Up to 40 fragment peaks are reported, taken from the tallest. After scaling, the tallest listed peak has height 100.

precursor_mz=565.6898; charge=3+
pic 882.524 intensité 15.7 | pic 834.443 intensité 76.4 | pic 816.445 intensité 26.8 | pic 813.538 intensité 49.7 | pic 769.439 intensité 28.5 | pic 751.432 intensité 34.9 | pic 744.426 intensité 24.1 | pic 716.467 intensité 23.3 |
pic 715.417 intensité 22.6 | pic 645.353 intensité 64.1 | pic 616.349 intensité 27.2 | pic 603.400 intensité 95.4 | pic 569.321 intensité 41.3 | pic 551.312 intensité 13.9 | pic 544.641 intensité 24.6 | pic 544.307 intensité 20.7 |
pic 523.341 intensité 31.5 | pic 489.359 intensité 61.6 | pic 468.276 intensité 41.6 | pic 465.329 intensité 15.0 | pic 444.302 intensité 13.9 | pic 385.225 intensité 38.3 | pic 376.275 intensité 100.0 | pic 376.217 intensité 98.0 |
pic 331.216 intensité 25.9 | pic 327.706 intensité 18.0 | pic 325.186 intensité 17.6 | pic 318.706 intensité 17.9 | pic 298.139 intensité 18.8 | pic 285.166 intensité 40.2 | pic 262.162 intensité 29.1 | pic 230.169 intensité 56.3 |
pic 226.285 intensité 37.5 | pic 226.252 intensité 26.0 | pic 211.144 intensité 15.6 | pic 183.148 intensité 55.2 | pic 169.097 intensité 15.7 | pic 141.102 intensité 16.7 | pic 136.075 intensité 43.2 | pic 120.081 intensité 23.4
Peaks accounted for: 376.275 -> y1 +K[+229.1629], 489.359 -> y2 +L, 603.400 -> y3 +N, 813.538 -> y5 +PI, 331.216 -> b1 +[+229.1629]-T, 468.276 -> b2 +H, 569.321 -> b3 +T, 285.166 -> b3(2+), 769.439 -> b5 +IS, 385.225 -> b5(2+), 882.524 -> b6 +L, 551.312 -> b3-H2O, 751.432 -> b5-H2O, 376.217 -> b5-H2O(2+), 183.148 -> internal LP-CO, 211.144 -> internal LP, 325.186 -> internal PIN, 230.169 -> cleaved tag
Candidate sequences:
1. [+229.1629]-THTISLPINLK[+229.1629] (very strong)
Mods: a TMT 6/10/11-plex tag on the N-terminus and a TMT 6/10/11-plex tag on K11 | Chemical formula: C72[13C]8H137N17[15N]2O20 | Monoisotopic mass: 1694.0496 Da | Protein match: von Willebrand factor A domain-containing protein 8 (VWA8, A3KMH1) | Residues: 1260-1270 | Organism: Homo sapiens

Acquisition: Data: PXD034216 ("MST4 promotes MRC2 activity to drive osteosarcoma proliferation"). Species sampled: Homo sapiens. Sample conditions: strain: SaOS-2; material: osteosarcoma cells; tmt mix: MST4 overexpression and empty vector control, three replicates each. The peptides result from digestion with trypsin. Instrument: Orbitrap Fusion; fragmentation: HCD.